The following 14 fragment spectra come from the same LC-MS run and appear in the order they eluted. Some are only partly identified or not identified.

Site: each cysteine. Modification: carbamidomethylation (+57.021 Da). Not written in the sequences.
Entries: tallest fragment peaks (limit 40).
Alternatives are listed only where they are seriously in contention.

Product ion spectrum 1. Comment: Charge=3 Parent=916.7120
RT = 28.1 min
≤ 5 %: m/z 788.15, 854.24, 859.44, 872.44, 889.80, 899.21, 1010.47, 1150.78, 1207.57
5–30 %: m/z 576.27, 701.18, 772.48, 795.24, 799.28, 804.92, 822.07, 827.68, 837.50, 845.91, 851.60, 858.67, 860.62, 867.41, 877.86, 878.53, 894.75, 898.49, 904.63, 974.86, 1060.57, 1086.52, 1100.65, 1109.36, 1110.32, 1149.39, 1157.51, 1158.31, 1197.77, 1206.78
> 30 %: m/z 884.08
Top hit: APS[Phospho]PPPTASNSSNSQS[Phospho]EKEDGAVSSR as its M+1 isotope - 0.20 or APS[Phospho]PPPTASNSSNS[Phospho]QSEKEDGAVSSR as its M+1 isotope - 0.15 or APS[Phospho]PPPTAS[Phospho]NSSNSQSEKEDGAVSSR as its M+1 isotope - 0.15 or APS[Phospho]PPPTASNS[Phospho]SNSQSEKEDGAVSSR as its M+1 isotope - 0.15 or something else - 0.35
The site of the modification is ambiguous.
Assigned peaks, taking the likeliest candidate:
| m/z | ion |
|---|---|
| 576.27 | y6 |
| 772.48 | y22^3 |
| 799.28 | b8 |
| 804.92 | y23^3 |
| 822.07 | y15-H2O^2 |
| 851.60 | b17-H3PO4^2 |
| 860.62 | y24^3 |
| 884.08 | precursor-H3PO4^3 |
| 974.86 | y18^2 |
| 1010.47 | y19^2 |
| 1060.57 | y21-H3PO4^2 or y10-NH3 |
| 1086.52 | b20^2 |
| 1109.36 | y21^2 or y22-H3PO4^2 |
| 1158.31 | y22^2 |
| 1206.78 | y23^2 |

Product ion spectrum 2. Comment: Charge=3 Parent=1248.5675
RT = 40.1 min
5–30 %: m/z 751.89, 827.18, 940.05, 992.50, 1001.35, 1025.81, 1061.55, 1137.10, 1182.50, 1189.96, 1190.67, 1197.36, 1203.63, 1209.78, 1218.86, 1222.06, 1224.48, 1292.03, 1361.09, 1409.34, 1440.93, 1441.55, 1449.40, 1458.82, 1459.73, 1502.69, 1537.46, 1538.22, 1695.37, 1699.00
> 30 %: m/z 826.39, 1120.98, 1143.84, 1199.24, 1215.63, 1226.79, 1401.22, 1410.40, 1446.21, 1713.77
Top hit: MSQPGS[Phospho]PS[Phospho]PKTPTPSTPGDTQPNTPAPVPPAEDGIK as its M+2 isotope - 0.10 or MSQPGSPS[Phospho]PKT[Phospho]PTPSTPGDTQ[Deamidated]PNTPAPVPPAEDGIK as its M+1 isotope - 0.05 or MSQPGS[Phospho]PSPKT[Phospho]PTPSTPGDTQPNTPAPVPPAEDGIK as its M+2 isotope - 0.05 or MS[Phospho]QPGSPS[Phospho]PKTPTPSTPGDTQPNTPAPVPPAEDGIK as its M+2 isotope - 0.05 or something else - 0.75
Assigned peaks, taking the likeliest candidate:
| m/z | ion |
|---|---|
| 751.89 | y15^2 |
| 826.39 | y8 |
| 1001.35 | y20^2 or a9 |
| 1025.81 | y30^3 |
| 1143.84 | y23^2 |
| 1190.67 | y12 |
| 1215.63 | precursor-H3PO4^3 |
| 1409.34 | b27^2 |
| 1458.82 | b28^2 |
| 1502.69 | y15 |
| 1538.22 | y30^2 |

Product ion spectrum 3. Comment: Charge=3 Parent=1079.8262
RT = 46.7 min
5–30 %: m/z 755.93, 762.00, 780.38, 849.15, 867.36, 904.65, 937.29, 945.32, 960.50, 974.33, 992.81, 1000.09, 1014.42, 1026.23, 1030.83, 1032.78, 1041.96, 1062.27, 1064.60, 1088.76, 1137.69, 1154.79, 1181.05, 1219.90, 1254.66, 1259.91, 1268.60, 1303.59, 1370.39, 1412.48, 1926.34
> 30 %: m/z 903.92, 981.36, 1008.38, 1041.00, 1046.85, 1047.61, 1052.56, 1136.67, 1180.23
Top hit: TVS[Phospho]ETS[Phospho]LSPAPSLPEAAQRPEEPVPEAMR as its M+1 isotope - 0.20 or TVS[Phospho]ETSLS[Phospho]PAPSLPEAAQRPEEPVPEAMR as its M+1 isotope - 0.20 or TVS[Phospho]ET[Phospho]SLSPAPSLPEAAQRPEEPVPEAMR as its M+1 isotope - 0.10 or T[Phospho]VSETSLS[Phospho]PAPSLPEAAQRPEEPVPEAMR as its M+1 isotope - 0.10 or something else - 0.40
The site of the modification is ambiguous.
Assigned peaks, taking the likeliest candidate:
| m/z | ion |
|---|---|
| 780.38 | b7-H3PO4 |
| 867.36 | b8-H3PO4 |
| 903.92 | y16^2 |
| 937.29 | a8 |
| 960.50 | y17^2 |
| 992.81 | b19-H3PO4^2 |
| 1046.85 | precursor-H3PO4^3 |
| 1052.56 | y19^2 |
| 1062.27 | b9 |
| 1136.67 | y21^2 |
| 1154.79 | y10 or b21^2 |
| 1180.23 | y22^2 |
| 1219.90 | b22^2 |
| 1268.60 | b24-H3PO4^2 |
| 1370.39 | y25^2 |
| 1412.48 | b13-H2O |

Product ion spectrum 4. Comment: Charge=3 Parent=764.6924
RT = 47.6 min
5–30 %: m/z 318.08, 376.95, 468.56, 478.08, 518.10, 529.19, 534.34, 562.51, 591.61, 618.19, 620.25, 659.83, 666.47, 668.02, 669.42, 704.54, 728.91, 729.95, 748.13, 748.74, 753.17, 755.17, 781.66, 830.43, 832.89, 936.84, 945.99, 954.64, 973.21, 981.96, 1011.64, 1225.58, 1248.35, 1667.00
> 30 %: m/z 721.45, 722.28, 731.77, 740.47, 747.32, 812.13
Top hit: HS[Phospho]SGS[Phospho]PVPQTQAPQSLLLGAR as its M+1 isotope - 0.40 or HSS[Phospho]GS[Phospho]PVPQTQAPQSLLLGAR as its M+1 isotope - 0.40 or HS[Phospho]S[Phospho]GSPVPQTQAPQSLLLGAR as its M+1 isotope - 0.10
The site of the modification is ambiguous.
Taxon: Mus musculus
Assigned peaks, taking the likeliest candidate:
| m/z | ion |
|---|---|
| 478.08 | y9^2 |
| 518.10 | b5-H3PO4 |
| 529.19 | y5 |
| 620.25 | b12-H3PO4^2 |
| 731.77 | precursor-H3PO4^3 |
| 740.47 | y14^2 |
| 812.13 | b7 |
| 832.89 | b16-H3PO4^2 |
| 945.99 | b18-H3PO4^2 |
| 954.64 | y9 |
| 1248.35 | b11-H2O |

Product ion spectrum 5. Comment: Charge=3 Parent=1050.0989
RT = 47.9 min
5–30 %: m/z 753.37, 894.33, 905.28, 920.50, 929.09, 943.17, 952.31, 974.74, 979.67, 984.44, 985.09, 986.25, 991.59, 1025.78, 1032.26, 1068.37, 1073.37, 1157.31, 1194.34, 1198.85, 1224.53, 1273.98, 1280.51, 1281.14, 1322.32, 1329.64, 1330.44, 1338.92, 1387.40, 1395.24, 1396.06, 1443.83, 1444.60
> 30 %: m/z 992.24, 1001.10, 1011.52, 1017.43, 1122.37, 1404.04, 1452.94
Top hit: LEETEVRS[Phospho]VAS[Phospho]NQSEMEYSSLQDMPK as its M+1 isotope - 0.20 or LEETEVRS[Phospho]VASNQS[Phospho]EMEYSSLQDMPK as its M+1 isotope - 0.15 or LEETEVRSVAS[Phospho]NQS[Phospho]EMEYSSLQDMPK as its M+1 isotope - 0.10 or something else - 0.55
The site of the modification is ambiguous.
Assigned peaks, taking the likeliest candidate:
| m/z | ion |
|---|---|
| 753.37 | b13-H3PO4^2 |
| 894.33 | y15^2 |
| 905.28 | y8 |
| 991.59 | b17-H3PO4^2 |
| 1017.43 | precursor-H3PO4^3 |
| 1068.37 | y9 |
| 1122.37 | b18^2 |
| 1273.98 | y21^2 |
| 1280.51 | b22-H3PO4^2 |
| 1387.40 | b23^2 |
| 1404.04 | b24-H3PO4^2 or y24-H3PO4^2 |
| 1452.94 | y24^2 or b24^2 |

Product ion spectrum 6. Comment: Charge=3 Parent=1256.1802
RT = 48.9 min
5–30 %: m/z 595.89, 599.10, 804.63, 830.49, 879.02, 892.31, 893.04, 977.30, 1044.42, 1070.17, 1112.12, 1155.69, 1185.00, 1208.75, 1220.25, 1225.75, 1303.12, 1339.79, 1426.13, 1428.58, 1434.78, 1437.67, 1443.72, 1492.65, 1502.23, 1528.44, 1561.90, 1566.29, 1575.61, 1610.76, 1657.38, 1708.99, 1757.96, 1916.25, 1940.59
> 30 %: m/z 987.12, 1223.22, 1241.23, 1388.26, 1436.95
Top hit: ETDEAAFEPDYNES[Phospho]DSESNVSVKEEEAVASIS[Phospho]K as its M+1 isotope - 0.10 or ETDEAAFEPDYNES[Phospho]DSESNVSVKEEEAVAS[Phospho]ISK as its M+1 isotope - 0.10 or ETDEAAFEPDYNES[Phospho]DSES[Phospho]NVSVKEEEAVASISK as its M+1 isotope - 0.10 or ETDEAAFEPDYNES[Phospho]DSESNVS[Phospho]VKEEEAVASISK as its M+1 isotope - 0.10 or something else - 0.60
The site of the modification is ambiguous.
Assigned peaks, taking the likeliest candidate:
| m/z | ion |
|---|---|
| 599.10 | b6-H2O |
| 879.02 | y16^2 |
| 892.31 | b16-H3PO4^2 |
| 987.12 | y18^2 |
| 1044.42 | y19^2 or y10-H3PO4 |
| 1155.69 | b20^2 |
| 1223.22 | precursor-H3PO4^3 |
| 1339.79 | y24-H3PO4^2 |
| 1388.26 | y25-H3PO4^2 or y24^2 |
| 1428.58 | y25-NH3^2 or y25-H2O^2 |
| 1436.95 | y25^2 |
| 1492.65 | b27-H3PO4^2 or y26-H2O^2 |
| 1561.90 | y28-H3PO4^2 |
| 1566.29 | y27-H2O^2 |
| 1575.61 | y27^2 |
| 1610.76 | y28^2 |

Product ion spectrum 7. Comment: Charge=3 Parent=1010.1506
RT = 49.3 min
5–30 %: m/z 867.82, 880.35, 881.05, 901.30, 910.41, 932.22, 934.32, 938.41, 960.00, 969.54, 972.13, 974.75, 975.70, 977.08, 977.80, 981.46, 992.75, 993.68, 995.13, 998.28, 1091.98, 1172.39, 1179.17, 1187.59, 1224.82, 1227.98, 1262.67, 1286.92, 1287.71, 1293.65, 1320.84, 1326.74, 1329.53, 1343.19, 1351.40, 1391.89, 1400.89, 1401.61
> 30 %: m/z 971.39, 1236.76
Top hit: QVVQTPNTVLSTPFRT[Phospho]PSN[Deamidated]GAEGLT[Phospho]PR - 0.40 or PGQGLEWIGEINPS[Phospho]NGGTNFNEKFKSK - 0.15 or QVVQTPNTVLSTPFRT[Phospho]PSNGAEGLT[Phospho]PR as its M+1 isotope - 0.05 or something else - 0.40
Assigned peaks, taking the likeliest candidate:
| m/z | ion |
|---|---|
| 880.35 | y8 |
| 881.05 | y15^2 |
| 977.80 | precursor-H3PO4^3 |
| 1236.76 | y22^2 |
| 1262.67 | y12-H3PO4 |
| 1401.61 | y25^2 or y26-H3PO4^2 |

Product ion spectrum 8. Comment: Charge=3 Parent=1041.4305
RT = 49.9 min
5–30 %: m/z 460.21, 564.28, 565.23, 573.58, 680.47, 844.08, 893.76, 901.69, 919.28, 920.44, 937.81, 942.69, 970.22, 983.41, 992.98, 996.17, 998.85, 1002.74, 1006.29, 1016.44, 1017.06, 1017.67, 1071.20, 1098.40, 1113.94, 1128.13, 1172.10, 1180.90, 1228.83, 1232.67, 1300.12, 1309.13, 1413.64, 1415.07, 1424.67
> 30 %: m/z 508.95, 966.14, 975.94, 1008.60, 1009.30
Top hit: AGS[Phospho]PLCNSNLQDS[Phospho]EEDVEPPSYHLFR as its M+1 isotope - 0.80 or AGS[Phospho]PLCNS[Phospho]NLQDSEEDVEPPSYHLFR as its M+1 isotope - 0.10
The site of the modification is ambiguous.
Taxon: Mus musculus
Assigned peaks, taking the likeliest candidate:
| m/z | ion |
|---|---|
| 460.21 | y7^2 |
| 508.95 | y8^2 |
| 573.58 | y9^2 |
| 680.47 | y11^2 |
| 844.08 | y14-H3PO4^2 |
| 919.28 | y7 |
| 1008.60 | precursor-H3PO4^3 |
| 1016.44 | y8 |
| 1071.20 | y17^2 |
| 1128.13 | y18^2 |
| 1228.83 | y20^2 |
| 1413.64 | y23^2 |

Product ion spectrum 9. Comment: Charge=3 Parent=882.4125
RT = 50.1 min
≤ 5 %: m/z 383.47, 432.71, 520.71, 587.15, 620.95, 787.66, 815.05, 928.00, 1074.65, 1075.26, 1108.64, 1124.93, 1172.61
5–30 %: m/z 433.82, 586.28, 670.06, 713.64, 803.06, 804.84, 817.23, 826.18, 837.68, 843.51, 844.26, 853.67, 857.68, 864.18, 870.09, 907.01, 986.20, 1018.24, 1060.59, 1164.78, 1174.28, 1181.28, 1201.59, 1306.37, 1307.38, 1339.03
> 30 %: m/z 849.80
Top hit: APEPEPGLDLSLSPS[Phospho]PLPES[Phospho]PKAR as its M+1 isotope - 0.65 or APEPEPGLDLSLS[Phospho]PSPLPES[Phospho]PKAR as its M+1 isotope - 0.15 or something else - 0.20
The site of the modification is ambiguous.
Assigned peaks, taking the likeliest candidate:
| m/z | ion |
|---|---|
| 383.47 | y7-H3PO4^2 |
| 432.71 | y7^2 |
| 670.06 | y11^2 |
| 804.84 | y14-NH3^2 or y14-H2O^2 |
| 849.80 | precursor-H3PO4^3 |
| 864.18 | y7 |
| 870.09 | y15^2 |
| 1124.93 | y21-H3PO4^2 |
| 1174.28 | y21^2 |
| 1306.37 | b13 |
| 1307.38 | b13 iso1 |

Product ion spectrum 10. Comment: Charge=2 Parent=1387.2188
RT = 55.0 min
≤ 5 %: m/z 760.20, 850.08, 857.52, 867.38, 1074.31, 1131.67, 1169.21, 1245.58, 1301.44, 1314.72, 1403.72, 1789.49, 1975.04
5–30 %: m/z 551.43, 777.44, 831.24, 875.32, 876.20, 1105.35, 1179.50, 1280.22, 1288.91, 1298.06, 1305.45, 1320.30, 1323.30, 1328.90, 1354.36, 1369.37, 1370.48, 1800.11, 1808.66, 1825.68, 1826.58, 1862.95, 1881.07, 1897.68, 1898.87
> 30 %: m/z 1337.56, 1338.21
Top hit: GILIS[Phospho]PAKSPPIDLTQSVPEPLS[Phospho]PR as its M+1 isotope - 0.65 or GILISPAKS[Phospho]PPIDLTQSVPEPLS[Phospho]PR as its M+1 isotope - 0.20
The site of the modification is ambiguous.
Taxon: Mus musculus
Assigned peaks, taking the likeliest candidate:
| m/z | ion |
|---|---|
| 760.20 | y6-H2O |
| 777.44 | y7-H3PO4 |
| 875.32 | y7 |
| 1179.50 | y21-H2O^2 |
| 1301.44 | y23^2 |
| 1305.45 | y12-H3PO4 |
| 1338.21 | precursor-H3PO4^2 |
| 1369.37 | b13 |
| 1370.48 | b13 iso1 |
| 1403.72 | y12 |
| 1808.66 | y16-NH3 |
| 1825.68 | y16 |
| 1826.58 | y16 iso1 |
| 1897.68 | b18 |

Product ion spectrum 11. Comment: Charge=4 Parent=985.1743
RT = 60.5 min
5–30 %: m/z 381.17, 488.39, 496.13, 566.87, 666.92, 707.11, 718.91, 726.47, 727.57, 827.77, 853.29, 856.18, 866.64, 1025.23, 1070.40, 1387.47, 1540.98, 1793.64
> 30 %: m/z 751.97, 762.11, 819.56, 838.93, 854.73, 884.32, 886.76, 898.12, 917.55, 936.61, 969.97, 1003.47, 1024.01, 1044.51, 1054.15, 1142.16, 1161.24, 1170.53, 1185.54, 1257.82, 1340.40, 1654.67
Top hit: GPLLFSGALSEGQFYSPPES[Phospho]FAGSDNES[Phospho]DEEVTGKK as its M+1 isotope - 0.20 or GPLLFSGALSEGQFYSPPES[Phospho]FAGSDNESDEEVT[Phospho]GKK as its M+1 isotope - 0.15 or GPLLFSGALSEGQFYSPPES[Phospho]FAGS[Phospho]DNESDEEVTGKK as its M+1 isotope - 0.10 or something else - 0.55
The site of the modification is ambiguous.
Assigned peaks, taking the likeliest candidate:
| m/z | ion |
|---|---|
| 381.17 | b4 |
| 666.92 | y12-H3PO4^2 |
| 762.11 | y20^3 |
| 1024.01 | b20-H3PO4^2 |
| 1142.16 | y20^2 |
| 1185.54 | y21^2 |
| 1257.82 | b13 |
| 1340.40 | y23^2 |
| 1540.98 | y27^2 |
| 1654.67 | b16 |

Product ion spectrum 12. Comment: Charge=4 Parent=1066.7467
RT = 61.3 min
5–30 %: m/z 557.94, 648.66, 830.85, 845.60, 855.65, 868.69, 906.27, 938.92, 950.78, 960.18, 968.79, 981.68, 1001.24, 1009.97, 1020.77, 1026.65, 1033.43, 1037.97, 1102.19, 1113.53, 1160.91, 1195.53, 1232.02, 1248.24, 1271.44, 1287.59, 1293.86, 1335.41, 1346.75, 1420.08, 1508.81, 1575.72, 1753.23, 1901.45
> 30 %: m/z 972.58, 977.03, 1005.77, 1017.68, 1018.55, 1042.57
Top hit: LLPEPLQASLWSPSAVCGMTT[Phospho]PPTS[Phospho]PGNVPADLSHPYSK as its M+1 isotope - 0.25 or LLPEPLQASLWSPSAVCGMT[Phospho]TPPTS[Phospho]PGNVPADLSHPYSK as its M+1 isotope - 0.10 or LLPEPLQASLWS[Phospho]PSAVCGMTTPPTS[Phospho]PGNVPADLSHPYSK as its M+1 isotope - 0.05 or something else - 0.60
The site of the modification is ambiguous.
Assigned peaks, taking the likeliest candidate:
| m/z | ion |
|---|---|
| 557.94 | y10^2 |
| 845.60 | b16^2 or b8-NH3 |
| 972.58 | y18^2 |
| 977.03 | y27^3 |
| 1005.77 | y28^3 |
| 1017.68 | y9 |
| 1018.55 | y9 iso1 |
| 1113.53 | y20^2 |
| 1160.91 | b21^2 |
| 1287.59 | y23^2 |
| 1420.08 | b27-H3PO4^2 |

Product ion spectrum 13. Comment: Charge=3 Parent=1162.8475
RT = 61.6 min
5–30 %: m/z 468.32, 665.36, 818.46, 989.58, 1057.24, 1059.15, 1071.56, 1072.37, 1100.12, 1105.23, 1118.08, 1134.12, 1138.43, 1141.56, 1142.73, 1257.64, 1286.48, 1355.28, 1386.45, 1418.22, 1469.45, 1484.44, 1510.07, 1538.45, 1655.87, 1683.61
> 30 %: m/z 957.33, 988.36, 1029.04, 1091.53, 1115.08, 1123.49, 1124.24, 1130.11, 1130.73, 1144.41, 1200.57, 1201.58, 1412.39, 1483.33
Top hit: LTPRPS[Phospho]PSPMIESTPMSIAGDAT[Phospho]PLLDEMDR as its M+1 isotope - 0.40 or LTPRPSPS[Phospho]PMIESTPMSIAGDAT[Phospho]PLLDEMDR as its M+1 isotope - 0.35 or LT[Phospho]PRPSPSPMIESTPMSIAGDAT[Phospho]PLLDEMDR as its M+1 isotope - 0.15
The site of the modification is ambiguous.
Assigned peaks, taking the likeliest candidate:
| m/z | ion |
|---|---|
| 468.32 | b4 |
| 665.36 | y5 |
| 818.46 | b8-H3PO4 |
| 988.36 | y8 |
| 1057.24 | b20-H2O^2 or b20-NH3^2 |
| 1071.56 | y9-H3PO4 |
| 1091.53 | y29^3 |
| 1115.08 | y20^2 |
| 1123.49 | b21^2 |
| 1130.11 | precursor-H3PO4^3 |
| 1144.41 | b10 |
| 1200.57 | b23-H3PO4^2 |
| 1257.64 | b11 |
| 1355.28 | y11 |
| 1386.45 | b12 |
| 1412.39 | y12 |
| 1483.33 | y13 |
| 1484.44 | y13 iso1 |
| 1510.07 | y27^2 |
| 1538.45 | y28-H3PO4^2 |
| 1655.87 | b30^2 |
| 1683.61 | y15 |

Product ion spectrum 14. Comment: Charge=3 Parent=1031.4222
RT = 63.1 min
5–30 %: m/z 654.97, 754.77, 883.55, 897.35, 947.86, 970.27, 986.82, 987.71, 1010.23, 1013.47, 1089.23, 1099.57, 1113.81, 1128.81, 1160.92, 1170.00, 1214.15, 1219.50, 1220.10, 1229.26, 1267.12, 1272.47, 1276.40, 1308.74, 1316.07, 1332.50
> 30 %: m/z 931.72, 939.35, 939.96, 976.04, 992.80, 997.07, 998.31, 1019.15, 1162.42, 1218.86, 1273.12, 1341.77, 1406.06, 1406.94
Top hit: M[Oxidation]LHS[Phospho]PSS[Phospho]PSEHGLDLLDTTELNMEDF as its M+1 isotope - 0.50 or M[Oxidation]LHSPS[Phospho]S[Phospho]PSEHGLDLLDTTELNMEDF as its M+1 isotope - 0.10 or M[Oxidation]LHS[Phospho]PS[Phospho]SPSEHGLDLLDTTELNMEDF as its M+1 isotope - 0.10 or M[Oxidation]LHS[Phospho]PSSPS[Phospho]EHGLDLLDTTELNMEDF as its M+1 isotope - 0.05 or something else - 0.25
The site of the modification is ambiguous.
Assigned peaks, taking the likeliest candidate:
| m/z | ion |
|---|---|
| 654.97 | y5 |
| 897.35 | y7 |
| 931.72 | y16^2 |
| 939.35 | b16^2 |
| 947.86 | b17-H3PO4^2 |
| 997.07 | b17^2 |
| 1099.57 | y9 |
| 1113.81 | b20-H3PO4^2 |
| 1162.42 | b20^2 |
| 1170.00 | b21-H3PO4^2 |
| 1214.15 | y10 |
| 1218.86 | b21^2 |
| 1229.26 | b10 |
| 1267.12 | b22-H2O^2 |
| 1276.40 | b22^2 |
| 1332.50 | b23-H2O^2 |
| 1341.77 | b23^2 |
| 1406.06 | b24^2 |

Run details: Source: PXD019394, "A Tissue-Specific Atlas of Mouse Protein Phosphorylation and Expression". The analysed material came from Mus musculus. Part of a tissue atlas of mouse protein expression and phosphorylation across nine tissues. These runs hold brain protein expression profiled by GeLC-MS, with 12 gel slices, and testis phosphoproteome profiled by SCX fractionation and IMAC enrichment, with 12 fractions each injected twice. The sample: run type: fraction series; material: testis; extract: phosphopeptides, SCX-IMAC enrichment; fraction: 4. enzyme=trypsin. These are CID spectra acquired on LTQ Orbitrap. Low-resolution MS/MS; allow 0.5 m/z on fragment masses.